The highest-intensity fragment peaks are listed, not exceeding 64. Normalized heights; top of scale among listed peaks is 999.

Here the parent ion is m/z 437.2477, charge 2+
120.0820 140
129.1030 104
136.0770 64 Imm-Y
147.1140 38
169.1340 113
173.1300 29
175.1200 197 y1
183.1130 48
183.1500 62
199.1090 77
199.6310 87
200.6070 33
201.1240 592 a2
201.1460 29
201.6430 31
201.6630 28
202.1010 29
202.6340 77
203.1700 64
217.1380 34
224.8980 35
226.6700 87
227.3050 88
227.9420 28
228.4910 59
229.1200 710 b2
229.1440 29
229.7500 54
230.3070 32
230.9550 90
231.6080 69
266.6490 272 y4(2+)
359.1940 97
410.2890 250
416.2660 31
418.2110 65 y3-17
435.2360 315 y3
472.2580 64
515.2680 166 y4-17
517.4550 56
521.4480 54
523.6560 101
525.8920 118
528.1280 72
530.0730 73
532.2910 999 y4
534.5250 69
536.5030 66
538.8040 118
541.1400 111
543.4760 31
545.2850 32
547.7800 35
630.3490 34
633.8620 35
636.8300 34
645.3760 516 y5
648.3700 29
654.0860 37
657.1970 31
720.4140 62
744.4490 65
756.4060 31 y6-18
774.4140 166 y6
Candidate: VELPPYR [secure]
Mods: none
Molecular formula: C41H64N10O11
Precursor mass error: +6.0 ppm
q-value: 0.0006
Precursor neutral mass: 872.481 Da
Order not fixed by the main ion series: P5-Y6

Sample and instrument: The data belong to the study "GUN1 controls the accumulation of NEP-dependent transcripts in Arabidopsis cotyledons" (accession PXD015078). Species of origin: Arabidopsis thaliana. Sample conditions: strain: Col-0; genotype: wild type; material: seedlings (cotyledons); treatment: lincomycin; time: 6 days after sowing; extract: soluble protein fraction. The peptides result from digestion with trypsin. Instrument used: Q Exactive.